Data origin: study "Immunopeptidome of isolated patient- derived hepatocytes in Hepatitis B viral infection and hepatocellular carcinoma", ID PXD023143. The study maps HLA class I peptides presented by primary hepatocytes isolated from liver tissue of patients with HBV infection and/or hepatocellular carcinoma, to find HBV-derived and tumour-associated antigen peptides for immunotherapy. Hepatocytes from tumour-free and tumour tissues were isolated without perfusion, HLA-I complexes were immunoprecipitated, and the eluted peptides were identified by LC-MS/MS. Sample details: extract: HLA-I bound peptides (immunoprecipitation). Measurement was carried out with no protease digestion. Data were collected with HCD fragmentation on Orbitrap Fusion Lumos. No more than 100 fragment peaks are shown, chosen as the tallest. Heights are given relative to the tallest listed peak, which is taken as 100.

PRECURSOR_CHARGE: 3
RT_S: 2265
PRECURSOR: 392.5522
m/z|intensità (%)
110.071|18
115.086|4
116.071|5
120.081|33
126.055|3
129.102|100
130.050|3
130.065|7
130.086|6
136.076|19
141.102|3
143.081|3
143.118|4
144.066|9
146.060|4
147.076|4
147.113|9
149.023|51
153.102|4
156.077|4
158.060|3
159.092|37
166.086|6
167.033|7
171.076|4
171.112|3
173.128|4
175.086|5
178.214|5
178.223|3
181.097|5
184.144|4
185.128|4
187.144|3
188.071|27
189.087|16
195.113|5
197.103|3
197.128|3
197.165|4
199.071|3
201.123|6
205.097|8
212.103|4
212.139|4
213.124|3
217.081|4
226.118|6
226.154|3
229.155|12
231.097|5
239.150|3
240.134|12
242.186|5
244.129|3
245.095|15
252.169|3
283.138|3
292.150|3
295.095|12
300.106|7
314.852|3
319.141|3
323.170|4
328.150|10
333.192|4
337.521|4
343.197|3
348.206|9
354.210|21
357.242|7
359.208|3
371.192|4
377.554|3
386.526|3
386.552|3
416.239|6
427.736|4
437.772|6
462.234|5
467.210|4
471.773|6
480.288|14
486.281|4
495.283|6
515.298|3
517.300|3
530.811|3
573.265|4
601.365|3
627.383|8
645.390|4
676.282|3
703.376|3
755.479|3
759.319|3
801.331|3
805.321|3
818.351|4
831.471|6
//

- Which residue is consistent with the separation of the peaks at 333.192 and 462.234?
  The residue matching the gap of 129.042 is glutamate (E), residue mass 129.043.

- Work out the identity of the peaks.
  205.097 y1, 333.192 y2, 462.234 y3, 703.376 y5, 831.471 y6, 416.239 y6^2, 480.288 y7^2, 530.811 y8^2, 354.210 y8^3, 217.081 b2, 486.281 b8^2, 573.265 y4-NH3, 471.773 y7-NH3^2, 199.071 b2-H2O, 328.150 b3-NH3, 189.087 a2, 386.552 prec-H2O^3, 159.092 immonium W

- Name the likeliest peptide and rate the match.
  DTKKLQEKW
How sure: confident